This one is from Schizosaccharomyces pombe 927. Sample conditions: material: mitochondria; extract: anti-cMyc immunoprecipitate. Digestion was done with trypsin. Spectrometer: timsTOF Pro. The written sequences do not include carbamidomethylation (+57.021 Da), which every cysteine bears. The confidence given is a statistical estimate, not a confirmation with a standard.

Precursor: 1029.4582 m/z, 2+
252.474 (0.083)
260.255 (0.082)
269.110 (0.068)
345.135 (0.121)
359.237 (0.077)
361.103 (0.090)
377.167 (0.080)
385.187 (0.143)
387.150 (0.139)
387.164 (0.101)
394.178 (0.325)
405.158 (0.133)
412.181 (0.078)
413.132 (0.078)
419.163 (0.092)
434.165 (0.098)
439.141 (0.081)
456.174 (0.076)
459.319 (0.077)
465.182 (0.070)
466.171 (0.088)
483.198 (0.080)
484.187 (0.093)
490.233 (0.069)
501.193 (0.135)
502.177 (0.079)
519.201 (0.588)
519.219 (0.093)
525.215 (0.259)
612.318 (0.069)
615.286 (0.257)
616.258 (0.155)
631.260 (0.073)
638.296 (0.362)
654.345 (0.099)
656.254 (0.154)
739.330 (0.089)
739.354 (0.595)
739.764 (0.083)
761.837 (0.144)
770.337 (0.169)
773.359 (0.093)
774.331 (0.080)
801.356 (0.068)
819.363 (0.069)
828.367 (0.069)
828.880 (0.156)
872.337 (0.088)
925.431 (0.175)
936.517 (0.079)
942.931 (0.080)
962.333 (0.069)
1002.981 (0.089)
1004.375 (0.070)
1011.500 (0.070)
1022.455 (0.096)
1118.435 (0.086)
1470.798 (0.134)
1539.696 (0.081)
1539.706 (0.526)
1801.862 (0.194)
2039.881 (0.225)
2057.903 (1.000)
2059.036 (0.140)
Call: SSTENPGTDMIWTLMSCK (confidence 0.99)
Modifications: only the fixed ones
Elemental formula: C85H136N22O31S3
Theoretical neutral mass: 2056.8904 Da
Explained intensity: 48%
Backbone bonds with an ion: 9 of 17
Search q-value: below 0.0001
Source protein: Lanosterol 14-alpha demethylase erg11 (erg11, Q09736)
Residues: 249-266
Taxon: Schizosaccharomyces pombe
Residues the ladder does not order: S1-E4, G7-T8, D9-I11, S16-K18
Ion assignments: parent at 2057.903, y6 at 739.354, b5 at 519.201, y5 at 638.296, y3 at 394.178, y4 at 525.215, y7 at 925.431, b6 at 616.258, b7-17 at 656.254, y13-17^2 at 761.837, b4-18 at 387.150, b5-18 at 501.193, b4 at 405.158, b9-17 at 872.337, y13 at 1539.696, a4 at 377.167, b8 at 774.331, b5-17 at 502.177